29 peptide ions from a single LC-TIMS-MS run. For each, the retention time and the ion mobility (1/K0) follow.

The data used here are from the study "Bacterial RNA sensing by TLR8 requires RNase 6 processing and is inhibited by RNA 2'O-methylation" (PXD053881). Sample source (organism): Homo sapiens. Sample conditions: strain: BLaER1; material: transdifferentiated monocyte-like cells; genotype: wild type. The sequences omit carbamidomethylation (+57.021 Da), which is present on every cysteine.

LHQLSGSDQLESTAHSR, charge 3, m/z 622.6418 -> 1/K0 0.898, RT 17.0 min
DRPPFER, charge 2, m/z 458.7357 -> 1/K0 0.796, RT 11.0 min
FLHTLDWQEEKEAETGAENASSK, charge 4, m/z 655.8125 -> 1/K0 0.901, RT 48.2 min
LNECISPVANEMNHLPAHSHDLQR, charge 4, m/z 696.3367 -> 1/K0 0.948, RT 48.0 min
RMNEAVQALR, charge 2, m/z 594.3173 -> 1/K0 0.904, RT 14.6 min
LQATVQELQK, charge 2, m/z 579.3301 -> 1/K0 0.888, RT 25.9 min
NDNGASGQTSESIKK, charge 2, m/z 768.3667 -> 1/K0 0.993, RT 4.5 min
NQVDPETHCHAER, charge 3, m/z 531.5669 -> 1/K0 0.812, RT 6.0 min
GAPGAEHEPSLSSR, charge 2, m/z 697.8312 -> 1/K0 0.970, RT 11.8 min
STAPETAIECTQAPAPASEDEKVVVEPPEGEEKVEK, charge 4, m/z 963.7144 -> 1/K0 1.111, RT 51.9 min
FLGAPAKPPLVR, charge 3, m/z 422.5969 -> 1/K0 0.824, RT 43.8 min
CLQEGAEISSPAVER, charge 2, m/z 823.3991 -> 1/K0 1.051, RT 35.6 min
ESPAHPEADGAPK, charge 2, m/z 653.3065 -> 1/K0 0.940, RT 7.1 min
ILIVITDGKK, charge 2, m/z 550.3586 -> 1/K0 0.907, RT 35.3 min
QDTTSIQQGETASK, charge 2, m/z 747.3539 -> 1/K0 0.989, RT 9.4 min
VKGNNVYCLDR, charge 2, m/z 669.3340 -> 1/K0 0.947, RT 15.2 min
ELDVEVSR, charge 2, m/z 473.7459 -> 1/K0 0.841, RT 23.4 min
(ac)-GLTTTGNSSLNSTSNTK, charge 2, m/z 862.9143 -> 1/K0 1.102, RT 34.2 min
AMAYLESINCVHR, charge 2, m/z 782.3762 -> 1/K0 1.068, RT 47.2 min
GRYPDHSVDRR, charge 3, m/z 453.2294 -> 1/K0 0.740, RT 2.9 min
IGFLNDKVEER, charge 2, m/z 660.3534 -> 1/K0 0.989, RT 36.3 min
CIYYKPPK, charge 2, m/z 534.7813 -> 1/K0 0.883, RT 13.9 min
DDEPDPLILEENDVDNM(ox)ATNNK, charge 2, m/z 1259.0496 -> 1/K0 1.253, RT 41.8 min
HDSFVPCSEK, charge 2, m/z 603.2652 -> 1/K0 0.896, RT 12.1 min
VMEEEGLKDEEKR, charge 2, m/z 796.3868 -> 1/K0 1.056, RT 10.5 min
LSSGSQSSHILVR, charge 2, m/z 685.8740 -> 1/K0 1.052, RT 15.1 min
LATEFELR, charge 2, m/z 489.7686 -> 1/K0 0.844, RT 45.0 min
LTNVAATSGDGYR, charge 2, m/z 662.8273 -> 1/K0 0.935, RT 20.0 min
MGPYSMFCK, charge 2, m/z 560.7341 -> 1/K0 0.871, RT 49.4 min